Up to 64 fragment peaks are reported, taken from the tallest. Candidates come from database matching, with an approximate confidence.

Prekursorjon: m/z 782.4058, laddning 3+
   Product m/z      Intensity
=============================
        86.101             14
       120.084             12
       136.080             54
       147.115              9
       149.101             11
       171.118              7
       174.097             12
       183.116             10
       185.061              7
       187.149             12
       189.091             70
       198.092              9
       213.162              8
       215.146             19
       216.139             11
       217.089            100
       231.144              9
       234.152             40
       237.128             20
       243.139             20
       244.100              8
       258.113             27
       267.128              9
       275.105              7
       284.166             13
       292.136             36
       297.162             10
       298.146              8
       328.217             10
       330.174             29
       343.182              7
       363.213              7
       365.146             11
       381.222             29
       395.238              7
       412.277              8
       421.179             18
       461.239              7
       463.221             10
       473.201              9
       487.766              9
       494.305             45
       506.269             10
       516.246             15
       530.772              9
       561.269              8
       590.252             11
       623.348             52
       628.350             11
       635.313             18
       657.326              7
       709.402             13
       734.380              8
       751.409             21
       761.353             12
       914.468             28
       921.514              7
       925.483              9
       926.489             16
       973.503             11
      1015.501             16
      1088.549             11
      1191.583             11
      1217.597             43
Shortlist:
1) SELAARPAEYELTYQELFSK, probability 99%
Mods: none | Chemical formula: C106H161N25O35 | Calculated monoisotopic mass: 2344.1587 Da | Precursor mass error: +15.7 ppm | Matched intensity: 70% | Bond coverage: 15 of 19 | Precursor neutral mass: 2344.196 Da | Residues the ladder does not order: S1-E2, A4-R6, A8-E9
What each peak is: 120.084 immonium F, 136.080 immonium Y, 147.115 y1, 187.149 internal LT-CO, 189.091 a2, 215.146 internal LT, 216.139 y2-H2O, 217.089 b2, 234.152 y2, 243.139 internal EL, 258.113 internal QE, 292.136 internal YQ, 298.146 internal PAE, 330.174 b3, 363.213 b7 2+, 381.222 y3, 412.277 internal LAAR, 421.179 internal YQE, 494.305 y4, 506.269 internal LTYQ, 590.252 internal PAEYE, 623.348 y5, 628.350 b6, 657.326 b12-NH3 2+, 734.380 y6-NH3, 751.409 y6, 914.468 y7, 925.483 b9, 1015.501 y8, 1088.549 b10, 1217.597 b11

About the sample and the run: Experimental condition: organism: Leptospira biflexa; strain: serovar Patoc strain Patoc 1 (Paris); fraction: gel section 9. Protein digestion was performed with trypsin. MS used: Q Exactive.